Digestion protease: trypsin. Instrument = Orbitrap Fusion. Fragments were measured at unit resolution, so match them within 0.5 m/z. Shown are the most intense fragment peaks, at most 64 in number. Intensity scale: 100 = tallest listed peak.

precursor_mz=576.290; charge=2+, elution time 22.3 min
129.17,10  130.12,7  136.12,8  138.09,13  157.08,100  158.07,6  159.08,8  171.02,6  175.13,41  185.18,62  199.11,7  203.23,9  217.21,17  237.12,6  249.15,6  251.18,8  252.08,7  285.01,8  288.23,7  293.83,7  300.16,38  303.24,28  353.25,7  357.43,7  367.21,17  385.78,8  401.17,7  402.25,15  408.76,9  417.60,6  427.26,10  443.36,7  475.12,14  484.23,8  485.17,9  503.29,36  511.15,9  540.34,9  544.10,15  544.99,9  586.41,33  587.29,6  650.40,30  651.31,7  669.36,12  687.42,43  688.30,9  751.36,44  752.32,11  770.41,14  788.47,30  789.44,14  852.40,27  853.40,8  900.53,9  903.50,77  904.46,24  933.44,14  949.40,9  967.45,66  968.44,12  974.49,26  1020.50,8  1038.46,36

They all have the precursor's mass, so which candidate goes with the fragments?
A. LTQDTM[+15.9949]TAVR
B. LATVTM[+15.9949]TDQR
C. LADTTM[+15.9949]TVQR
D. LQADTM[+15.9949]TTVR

Result: C, LADTTM[+15.9949]TVQR.

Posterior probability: 99%
Explained peaks: 157.08 -> a2 or y1-H2O, 175.13 -> y1, 185.18 -> b2, 300.16 -> b3, 303.24 -> y2, 367.21 -> y6-H2O²⁺, 401.17 -> b4, 402.25 -> y3, 484.23 -> b5-H2O or y8²⁺, 503.29 -> y4, 650.40 -> y5, 651.31 -> y5 13C, 751.36 -> y6, 752.32 -> y6 13C, 852.40 -> y7, 853.40 -> y7 13C, 949.40 -> y8-H2O, 967.45 -> y8, 968.44 -> y8 13C, 1020.50 -> y9-H2O, 1038.46 -> y9